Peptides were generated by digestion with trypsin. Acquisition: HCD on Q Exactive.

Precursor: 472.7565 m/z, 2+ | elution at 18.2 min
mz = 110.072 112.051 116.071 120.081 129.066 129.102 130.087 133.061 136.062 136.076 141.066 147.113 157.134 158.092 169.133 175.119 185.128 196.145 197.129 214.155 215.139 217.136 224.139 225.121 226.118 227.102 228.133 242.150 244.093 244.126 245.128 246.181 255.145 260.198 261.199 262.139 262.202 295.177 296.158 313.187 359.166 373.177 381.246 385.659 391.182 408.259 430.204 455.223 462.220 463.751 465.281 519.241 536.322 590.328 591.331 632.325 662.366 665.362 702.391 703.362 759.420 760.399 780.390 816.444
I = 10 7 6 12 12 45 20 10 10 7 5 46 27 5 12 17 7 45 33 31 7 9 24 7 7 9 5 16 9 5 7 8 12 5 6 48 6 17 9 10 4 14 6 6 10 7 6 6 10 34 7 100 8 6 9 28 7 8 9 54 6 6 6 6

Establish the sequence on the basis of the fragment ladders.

With m/z 472.7565 and charge 2+, the precursor has a neutral mass of 943.498 Da.

y ladder as read from the C-terminus, with water plus a proton (19.018) as the base:
y1 147.113: +128.095 = K
y2 262.139: +115.026 = D
y3 391.182: +129.043 = E
y4 462.220: +71.038 = A
y5 519.241: +57.021 = G
y6 632.325: +113.084 = L/I
y7 703.362: +71.037 = A
y8 816.444: +113.082 = L/I
Subtracting the last y ion from MH+: 128.06 = Q

The b ions, taken from the N-terminus, build up from a proton (1.007):
b2 242.150: +241.143 = perhaps L/I + Q (order unknown)
b3 313.187: +71.037 = A

Matched to QLAIGAEDK, 943.497 Da calc. The ladders do not distinguish L from I.

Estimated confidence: 0.99
What each peak is:
  147.11 y1
  262.14 y2
  391.18 y3
  462.22 y4
  519.24 y5
  632.33 y6
  703.36 y7
  816.44 y8
  242.15 b2
  313.19 b3
  129.10 y1-H2O
  130.09 y1-NH3
  224.14 b2-H2O
  225.12 b2-NH3
  295.18 b3-H2O
  296.16 b3-NH3
  408.26 b4-H2O
  465.28 b5-H2O
  536.32 b6-H2O
  665.36 b7-H2O
  780.39 b8-H2O
  214.16 a2
  463.75 p-H2O 2+
  129.07 internal-GA
  157.13 internal-LA-CO
  185.13 internal-LA